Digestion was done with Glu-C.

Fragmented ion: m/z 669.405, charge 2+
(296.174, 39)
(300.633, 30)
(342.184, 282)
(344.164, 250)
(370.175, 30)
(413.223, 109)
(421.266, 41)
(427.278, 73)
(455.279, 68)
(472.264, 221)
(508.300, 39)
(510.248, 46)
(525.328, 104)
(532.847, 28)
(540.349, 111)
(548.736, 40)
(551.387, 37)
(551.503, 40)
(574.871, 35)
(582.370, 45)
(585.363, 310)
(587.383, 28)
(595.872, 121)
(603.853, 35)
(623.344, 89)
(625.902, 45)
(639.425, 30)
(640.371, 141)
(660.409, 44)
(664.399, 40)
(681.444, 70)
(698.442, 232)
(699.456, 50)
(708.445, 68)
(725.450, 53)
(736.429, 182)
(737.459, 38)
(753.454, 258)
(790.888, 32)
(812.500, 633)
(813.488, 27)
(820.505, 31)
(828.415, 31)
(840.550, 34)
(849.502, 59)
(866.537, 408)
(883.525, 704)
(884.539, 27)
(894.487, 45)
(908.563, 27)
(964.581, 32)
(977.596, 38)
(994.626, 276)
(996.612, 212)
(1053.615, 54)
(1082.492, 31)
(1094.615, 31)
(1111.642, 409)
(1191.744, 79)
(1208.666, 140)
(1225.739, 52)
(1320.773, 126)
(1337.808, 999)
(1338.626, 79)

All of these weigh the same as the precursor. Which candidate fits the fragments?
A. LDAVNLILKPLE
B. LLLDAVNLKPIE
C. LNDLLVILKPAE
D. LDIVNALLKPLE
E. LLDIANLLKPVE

Answer: E
Count the b and y ions that match: 1 for A, 5 for B, 1 for C, 2 for D and 12 for E.

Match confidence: 99%
Marked peaks:
| m/z | ion |
|---|---|
| 585.363 | y5 |
| 698.442 | y6 |
| 812.500 | y7 |
| 883.525 | y8 |
| 996.612 | y9 |
| 1111.642 | y10 |
| 455.279 | b4 |
| 640.371 | b6 |
| 753.454 | b7 |
| 866.537 | b8 |
| 994.626 | b9 |
| 595.872 | b11²⁺ |
| 1094.615 | y10-NH3 |
| 603.853 | y11-H2O²⁺ |
| 623.344 | b6-NH3 |
| 736.429 | b7-NH3 |
| 849.502 | b8-NH3 |
| 977.596 | b9-NH3 |
| 660.409 | precursor-H2O²⁺ |
| 1337.808 | precursor |